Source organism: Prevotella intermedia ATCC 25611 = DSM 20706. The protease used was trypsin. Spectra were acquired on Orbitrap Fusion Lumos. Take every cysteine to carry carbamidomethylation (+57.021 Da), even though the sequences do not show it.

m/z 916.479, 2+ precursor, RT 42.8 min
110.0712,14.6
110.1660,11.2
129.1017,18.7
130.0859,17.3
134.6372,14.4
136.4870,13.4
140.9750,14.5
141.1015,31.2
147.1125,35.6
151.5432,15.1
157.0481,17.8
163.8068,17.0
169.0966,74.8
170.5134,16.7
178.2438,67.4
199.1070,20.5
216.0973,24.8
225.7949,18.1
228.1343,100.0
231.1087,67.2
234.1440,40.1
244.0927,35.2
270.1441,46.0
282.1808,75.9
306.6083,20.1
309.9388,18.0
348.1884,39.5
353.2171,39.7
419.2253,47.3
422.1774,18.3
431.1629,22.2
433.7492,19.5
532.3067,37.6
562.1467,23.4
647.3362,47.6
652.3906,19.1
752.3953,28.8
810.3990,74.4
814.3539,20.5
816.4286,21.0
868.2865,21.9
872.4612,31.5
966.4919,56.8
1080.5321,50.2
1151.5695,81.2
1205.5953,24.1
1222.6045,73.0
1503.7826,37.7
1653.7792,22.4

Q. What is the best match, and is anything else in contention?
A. LNTPALAANGVYDLANSK (secure)

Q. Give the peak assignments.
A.
228.13  b2
1151.57  y11
282.18  PAL internal
169.10  PA internal
810.40  y7
1222.60  y12
966.49  y9
1080.53  y10
647.34  y6
419.23  y4
270.14  TPA internal
234.14  y2
353.22  PALA internal
348.19  y3
1503.78  y15
532.31  y5
147.11  y1
141.10  PA-CO internal
752.40  y15++
216.10  NT internal
199.11  TP internal
129.10  y1-H2O
130.09  y1-NH3

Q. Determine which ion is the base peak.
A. m/z 228.1343, ion b2, the first 2 residues (LN), charge 1+.

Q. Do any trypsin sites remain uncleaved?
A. The peptide contains none.